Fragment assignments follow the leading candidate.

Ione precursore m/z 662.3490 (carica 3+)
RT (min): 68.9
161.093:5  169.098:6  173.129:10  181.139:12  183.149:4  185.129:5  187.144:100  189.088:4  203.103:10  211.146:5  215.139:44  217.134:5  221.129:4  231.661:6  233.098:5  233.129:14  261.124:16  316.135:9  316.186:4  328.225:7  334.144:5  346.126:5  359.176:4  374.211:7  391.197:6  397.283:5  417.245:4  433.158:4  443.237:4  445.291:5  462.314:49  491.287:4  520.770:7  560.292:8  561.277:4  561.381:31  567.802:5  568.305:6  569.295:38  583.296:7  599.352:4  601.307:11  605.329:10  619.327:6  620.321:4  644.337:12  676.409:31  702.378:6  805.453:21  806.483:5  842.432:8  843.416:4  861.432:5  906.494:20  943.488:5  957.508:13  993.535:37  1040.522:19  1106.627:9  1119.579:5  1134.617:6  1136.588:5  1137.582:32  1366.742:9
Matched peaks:
| m/z | ion |
|---|---|
| 181.139 | y1 |
| 462.314 | y4 |
| 231.661 | y4++ |
| 561.381 | y5 |
| 676.409 | y6 |
| 805.453 | y7 |
| 906.494 | y8 |
| 993.535 | y9 |
| 1106.627 | y10 |
| 1366.742 | y12 |
| 215.139 | b2 |
| 316.186 | b3 |
| 445.291 | y4-NH3 |
| 601.307 | b6-H2O |
| 861.432 | b8-H2O |
| 187.144 | a2 |
| 161.093 | int ST-CO |
| 169.098 | int AP |
| 183.149 | int PL-CO |
| 185.129 | int LA |
| 189.088 | int ST |
| 203.103 | int TT |
| 211.146 | int PL |
| 233.098 | int TM |
| 233.129 | int PY-CO |
| 261.124 | int PY |
| 316.135 | int TTM-H2O |
| 334.144 | int TTM |
| 346.126 | int TED |
| 374.211 | int PYL |
| 433.158 | int STED |
Rank 1: TLTTMAPYLSTEDVPLAR[Label:13C(6)]
Posterior probability: 99%
Modified residues: a heavy SILAC label on R18
Monoisotopic mass: 1984.0283 Da
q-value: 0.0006
Species: Homo sapiens
Measured neutral mass: 1984.025 Da
Residues whose order the peaks leave open: T1-L2, T4-A6, P7-Y8, P15-A17

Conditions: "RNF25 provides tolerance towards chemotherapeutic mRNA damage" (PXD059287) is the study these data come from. Organism: Homo sapiens. Experimental condition: strain: HAP1; material: cells; dose: 5 µM; time: 4 hours; extract: diGly (ubiquitin remnant) peptide enrichment. Enzyme: trypsin. Peptides were fragmented with HCD and the spectra were recorded on Q Exactive Plus.